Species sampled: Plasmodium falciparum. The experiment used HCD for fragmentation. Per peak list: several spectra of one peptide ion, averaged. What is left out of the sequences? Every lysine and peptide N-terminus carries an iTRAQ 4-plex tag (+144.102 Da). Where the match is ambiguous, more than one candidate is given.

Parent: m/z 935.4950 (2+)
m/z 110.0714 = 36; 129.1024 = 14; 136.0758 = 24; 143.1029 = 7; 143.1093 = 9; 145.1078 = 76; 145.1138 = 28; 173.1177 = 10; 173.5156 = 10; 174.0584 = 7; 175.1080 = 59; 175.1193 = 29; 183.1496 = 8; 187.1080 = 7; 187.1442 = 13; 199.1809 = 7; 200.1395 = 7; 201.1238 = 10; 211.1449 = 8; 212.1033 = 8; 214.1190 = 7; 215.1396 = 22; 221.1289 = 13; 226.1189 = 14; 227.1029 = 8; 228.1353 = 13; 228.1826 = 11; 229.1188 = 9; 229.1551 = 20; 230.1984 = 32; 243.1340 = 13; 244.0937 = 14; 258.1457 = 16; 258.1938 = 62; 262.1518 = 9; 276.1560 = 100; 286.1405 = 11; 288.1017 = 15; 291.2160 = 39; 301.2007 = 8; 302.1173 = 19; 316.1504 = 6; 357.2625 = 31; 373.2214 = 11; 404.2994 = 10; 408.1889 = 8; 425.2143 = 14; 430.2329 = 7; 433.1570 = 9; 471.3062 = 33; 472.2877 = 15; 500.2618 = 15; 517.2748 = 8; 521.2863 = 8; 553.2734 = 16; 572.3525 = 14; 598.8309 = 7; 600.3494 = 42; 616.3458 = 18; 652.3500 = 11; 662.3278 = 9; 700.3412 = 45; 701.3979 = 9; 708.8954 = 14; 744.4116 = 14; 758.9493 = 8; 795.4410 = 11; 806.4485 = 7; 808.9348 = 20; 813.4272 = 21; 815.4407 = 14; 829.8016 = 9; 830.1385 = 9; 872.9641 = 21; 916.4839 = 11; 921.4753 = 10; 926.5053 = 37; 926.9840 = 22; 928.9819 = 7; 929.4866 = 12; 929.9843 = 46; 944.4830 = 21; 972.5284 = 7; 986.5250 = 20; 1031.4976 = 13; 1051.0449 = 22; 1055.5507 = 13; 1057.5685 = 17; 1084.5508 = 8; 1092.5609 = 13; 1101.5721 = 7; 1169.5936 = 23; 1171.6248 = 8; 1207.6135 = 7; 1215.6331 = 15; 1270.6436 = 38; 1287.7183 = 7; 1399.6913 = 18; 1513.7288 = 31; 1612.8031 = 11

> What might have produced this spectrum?
IVNETNELIFQYSR (near certain, 99%)

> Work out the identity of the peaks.
* 175.12 = y1
* 262.15 = y2
* 425.21 = y3
* 553.27 = y4
* 700.34 = y5
* 813.43 = y6
* 926.51 = y7
* 1055.55 = y8
* 1169.59 = y9
* 1270.64 = y10
* 1399.69 = y11
* 1513.73 = y12
* 1612.80 = y13
* 258.19 = b1
* 357.26 = b2
* 471.31 = b3
* 600.35 = b4
* 701.40 = b5
* 815.44 = b6
* 944.48 = b7
* 1057.57 = b8
* 408.19 = y3-NH3
* 230.20 = a1
* 572.35 = a4
* 916.48 = a7
* 926.98 = parent-NH3^2+
* 136.08 = imm. Y
* 145.11 = tag ion

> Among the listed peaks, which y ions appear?
y1, y2, y3, y4, y5, y6, y7, y8, y9, y10, y11, y12 and y13.

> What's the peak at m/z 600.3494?
m/z 600.3494 is labelled b4, which refers to the first 4 residues (IVNE), charge 1+.

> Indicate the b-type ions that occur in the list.
b1, b2, b3, b4, b5, b6, b7 and b8.